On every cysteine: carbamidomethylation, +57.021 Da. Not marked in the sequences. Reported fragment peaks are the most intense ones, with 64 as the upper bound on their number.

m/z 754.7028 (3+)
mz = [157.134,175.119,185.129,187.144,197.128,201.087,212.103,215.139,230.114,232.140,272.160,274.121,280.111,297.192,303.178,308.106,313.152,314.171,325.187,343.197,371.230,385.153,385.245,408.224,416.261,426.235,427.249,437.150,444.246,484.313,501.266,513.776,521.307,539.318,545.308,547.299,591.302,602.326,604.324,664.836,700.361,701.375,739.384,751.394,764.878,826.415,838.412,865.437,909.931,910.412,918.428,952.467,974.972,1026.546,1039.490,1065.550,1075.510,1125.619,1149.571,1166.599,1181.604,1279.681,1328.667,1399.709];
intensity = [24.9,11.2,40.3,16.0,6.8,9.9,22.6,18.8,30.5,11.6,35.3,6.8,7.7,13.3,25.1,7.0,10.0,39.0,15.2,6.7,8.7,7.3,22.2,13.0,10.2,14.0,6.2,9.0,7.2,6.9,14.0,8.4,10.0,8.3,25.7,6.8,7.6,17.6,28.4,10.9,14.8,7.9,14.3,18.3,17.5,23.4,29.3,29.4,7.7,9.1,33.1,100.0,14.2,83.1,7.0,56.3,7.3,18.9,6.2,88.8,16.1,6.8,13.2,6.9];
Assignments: y1+ at 175.119, y2+ at 303.178, y4+ at 545.308, y5+ at 602.326, y6+ at 739.384, y7+ at 826.415, y10+ at 1181.604, y10++ at 591.302, y11+ at 1328.667, y11++ at 664.836, y12+ at 1399.709, y12++ at 700.361, y13++ at 764.878, y14++ at 838.412, y15++ at 918.428, y16++ at 974.972, y17++ at 1039.490, b2+ at 185.129, b3+ at 314.171, a2+ at 157.134, int CFE at 437.150
Putative IDs:
#1 LAELCFEAFNIQSHGLEQR, 99%
PTMs: only the fixed ones; Molecular formula: C99H152N28O31S; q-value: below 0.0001; Protein match: Glutamine-dependent NAD(+) synthetase (nadE, A0A3G8M791); Precursor neutral mass: 2261.087 Da
Likely also present: GATITLSNFGMIAGR/2 at m/z 754.90, with b3+ at 230.114, y2+ at 232.140, b4+ at 343.197, y4+ at 416.261, b5+ at 444.246, y5+ at 547.299, y6+ at 604.324, y7+ at 751.394, y8+ at 865.437, y9+ at 952.467, y10+ at 1065.550, y11+ at 1166.599, y12+ at 1279.681

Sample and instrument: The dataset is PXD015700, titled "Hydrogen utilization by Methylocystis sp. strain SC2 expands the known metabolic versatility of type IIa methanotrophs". The sample originates from Methylocystis hydrogenophila. Sample details: strain: SC2; material: cells. The proteins underwent trypsin digestion. For these measurements the instrument was Q Exactive.